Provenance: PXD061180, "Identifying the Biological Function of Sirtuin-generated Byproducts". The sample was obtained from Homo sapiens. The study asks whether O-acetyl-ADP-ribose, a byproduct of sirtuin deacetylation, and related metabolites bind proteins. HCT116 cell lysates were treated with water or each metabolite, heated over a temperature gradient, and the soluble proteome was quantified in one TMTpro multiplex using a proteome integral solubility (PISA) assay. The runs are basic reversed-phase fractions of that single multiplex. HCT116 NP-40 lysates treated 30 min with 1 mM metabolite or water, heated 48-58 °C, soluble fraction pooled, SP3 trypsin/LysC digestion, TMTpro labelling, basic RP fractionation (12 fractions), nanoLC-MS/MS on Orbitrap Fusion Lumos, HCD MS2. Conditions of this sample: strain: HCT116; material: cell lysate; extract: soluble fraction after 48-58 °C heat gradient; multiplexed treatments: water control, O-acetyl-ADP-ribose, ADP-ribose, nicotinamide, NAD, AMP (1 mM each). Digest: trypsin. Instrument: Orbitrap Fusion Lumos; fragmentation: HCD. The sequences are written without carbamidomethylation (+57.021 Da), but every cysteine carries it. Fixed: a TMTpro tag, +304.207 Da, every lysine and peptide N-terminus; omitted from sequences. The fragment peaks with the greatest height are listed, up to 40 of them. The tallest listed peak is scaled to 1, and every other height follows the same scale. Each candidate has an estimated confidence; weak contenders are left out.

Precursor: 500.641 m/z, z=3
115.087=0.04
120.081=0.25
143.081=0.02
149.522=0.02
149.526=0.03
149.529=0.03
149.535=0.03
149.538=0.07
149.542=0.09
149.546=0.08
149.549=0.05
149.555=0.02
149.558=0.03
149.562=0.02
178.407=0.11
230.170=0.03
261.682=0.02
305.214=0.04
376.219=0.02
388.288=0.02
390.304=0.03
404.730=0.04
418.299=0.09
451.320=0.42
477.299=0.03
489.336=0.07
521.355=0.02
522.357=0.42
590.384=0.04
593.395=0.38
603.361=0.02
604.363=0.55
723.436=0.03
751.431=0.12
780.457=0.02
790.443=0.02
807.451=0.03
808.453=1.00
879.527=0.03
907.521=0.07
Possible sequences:
  LADFGVAAK	99%
Modifications: only the fixed ones
Chemical formula: C57[13C]14H116N12[15N]4O18
Monoisotopic mass: 1498.9005 Da
Protein match: Mitogen-activated protein kinase kinase kinase kinase 5 (MAP4K5, Q9Y4K4)
Protein positions: 156-164
Protein's organism: Homo sapiens
Observed mass: 1498.901 Da
Fragment annotation: b5 at 808.453, b3 at 604.363, y1 at 451.320, y2 at 522.357, y3 at 593.395, Imm-F at 120.081, b4 at 751.431, b1 at 418.299, b2 at 489.336, b6 at 907.521, whole tag at 305.214, internal AA-CO at 115.087, a1 at 390.304, y6-NH3 at 879.527, a4 at 723.436, internal AA at 143.081, y2 2+ at 261.682, b5-H2O at 790.443, a5 at 780.457